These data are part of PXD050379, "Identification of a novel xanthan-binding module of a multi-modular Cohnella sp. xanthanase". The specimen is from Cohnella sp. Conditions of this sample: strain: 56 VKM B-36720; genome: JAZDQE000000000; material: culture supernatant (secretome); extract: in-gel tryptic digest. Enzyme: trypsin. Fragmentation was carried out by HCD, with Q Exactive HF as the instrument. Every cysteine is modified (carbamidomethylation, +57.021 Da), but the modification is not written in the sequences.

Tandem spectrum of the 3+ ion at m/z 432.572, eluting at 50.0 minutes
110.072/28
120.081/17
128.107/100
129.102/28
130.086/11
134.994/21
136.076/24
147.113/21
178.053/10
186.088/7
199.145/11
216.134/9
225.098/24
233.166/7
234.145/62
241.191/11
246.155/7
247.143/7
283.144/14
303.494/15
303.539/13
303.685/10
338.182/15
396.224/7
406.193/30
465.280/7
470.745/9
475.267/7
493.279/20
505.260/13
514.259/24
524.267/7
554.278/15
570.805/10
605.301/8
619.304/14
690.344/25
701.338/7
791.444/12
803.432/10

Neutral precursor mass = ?
Using (m/z − 1.00728) × 3, the mass is 1294.694 Da.

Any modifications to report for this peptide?
Yep: acetylation on the N-terminus.

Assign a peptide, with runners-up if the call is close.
{"[Acetyl]-LLSHLANVGDSK": "90%"}

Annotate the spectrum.
110.072 = H immonium, 128.107 = a(1), 129.102 = y(1)-H2O, 130.086 = y(1)-NH3, 147.113 = y(1), 186.088 = internal AN, 216.134 = y(2)-H2O, 225.098 = internal SH, 234.145 = y(2), 241.191 = a(2), 247.143 = b(4)++, 303.685 = b(5)++, 338.182 = internal LSH, 396.224 = b(7)++, 406.193 = y(4), 465.280 = a(4), 470.745 = y(9)++, 475.267 = b(4)-H2O, 493.279 = b(4), 505.260 = y(5), 514.259 = y(10)++, 570.805 = y(11)++, 619.304 = y(6), 690.344 = y(7), 791.444 = b(7), 803.432 = y(8)